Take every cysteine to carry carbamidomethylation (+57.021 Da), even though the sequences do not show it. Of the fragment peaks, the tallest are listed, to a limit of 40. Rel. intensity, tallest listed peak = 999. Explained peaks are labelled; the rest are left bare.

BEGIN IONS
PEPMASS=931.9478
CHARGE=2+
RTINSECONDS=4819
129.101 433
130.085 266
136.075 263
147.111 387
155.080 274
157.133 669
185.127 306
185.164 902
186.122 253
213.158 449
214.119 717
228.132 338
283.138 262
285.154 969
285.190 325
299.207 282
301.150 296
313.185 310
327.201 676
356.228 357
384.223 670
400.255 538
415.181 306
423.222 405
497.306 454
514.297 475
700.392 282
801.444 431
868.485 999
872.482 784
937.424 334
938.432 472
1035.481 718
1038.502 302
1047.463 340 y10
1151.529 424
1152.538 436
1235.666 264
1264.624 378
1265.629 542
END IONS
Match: GLFEQAAVGMCVVGPDGR
Confidence in the match: 60%

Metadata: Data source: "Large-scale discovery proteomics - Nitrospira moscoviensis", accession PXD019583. Source species: Nitrospira moscoviensis. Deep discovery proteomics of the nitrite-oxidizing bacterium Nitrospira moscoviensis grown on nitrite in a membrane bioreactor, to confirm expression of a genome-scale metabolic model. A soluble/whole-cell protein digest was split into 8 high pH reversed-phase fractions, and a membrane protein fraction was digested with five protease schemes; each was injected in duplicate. The sample: run type: fraction series; strain: M-1; genome: NZ_CP011801.1; material: cells; medium: NOB mineral salts medium with nitrite; setting: membrane bioreactor, steady state; extract: soluble protein fraction, high pH reversed-phase fractionated; fraction: high pH fraction 6. The sample was digested using trypsin. These spectra were measured on Q Exactive.